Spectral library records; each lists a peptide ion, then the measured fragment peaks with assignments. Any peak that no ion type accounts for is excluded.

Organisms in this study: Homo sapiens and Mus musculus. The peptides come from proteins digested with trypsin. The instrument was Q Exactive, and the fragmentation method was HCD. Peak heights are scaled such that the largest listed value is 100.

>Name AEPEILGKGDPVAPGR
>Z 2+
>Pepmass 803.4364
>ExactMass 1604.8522
"mz","Relative","ion"
"173.093","12","a2"
"175.120","31","y1"
"201.088","12","b2"
"329.194","24","y3"
"340.187","40","internal PEI"
"427.186","16","b4"
"453.273","12","internal PEIL"
"540.268","23","b5"
"596.352","100","y6"
"703.396","94","y14(2+)"
"768.401","40","y8"
"794.420","56","p-18(2+)"
"896.502","13","y9"
"953.520","50","y10"
"1010.523","16","b10"
"1066.606","43","y11"
//
Certainty: high, 99%

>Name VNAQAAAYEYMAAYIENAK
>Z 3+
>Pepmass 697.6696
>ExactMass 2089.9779
"mz","Relative","ion"
"147.113","44","y1"
"201.123","14","y2-17"
"214.118","37","b2"
"306.144","12","internal AAY"
"332.193","43","y3"
"443.227","15","y4-18"
"461.238","57","y4"
"484.250","11","b5"
"574.321","66","y5"
"626.327","35","b7"
"737.384","82","y6"
"808.424","100","y7"
"879.458","95","y8"
"901.413","12","b9-17"
"918.435","41","b9"
"1010.499","30","y9"
"1081.499","17","b10"
//
Certainty: high, 99%

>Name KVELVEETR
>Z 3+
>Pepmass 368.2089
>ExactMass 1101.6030
"mz","Relative","ion"
"84.045","59","Imm-E-18"
"84.081","54","Imm-K-17"
"86.097","100","Imm-L/I"
"101.108","5","a1"
"102.055","46","Imm-E"
"112.087","2","Imm-R-17"
"158.092","6","y1-17"
"175.119","29","y1"
"194.103","8","y3-18(2+)"
"276.167","45","y2"
"387.199","14","y3-18"
"405.210","38","y3"
"516.242","9","y4-18"
"534.255","7","y4"
"569.367","5","b5"
//
Certainty: high, 98%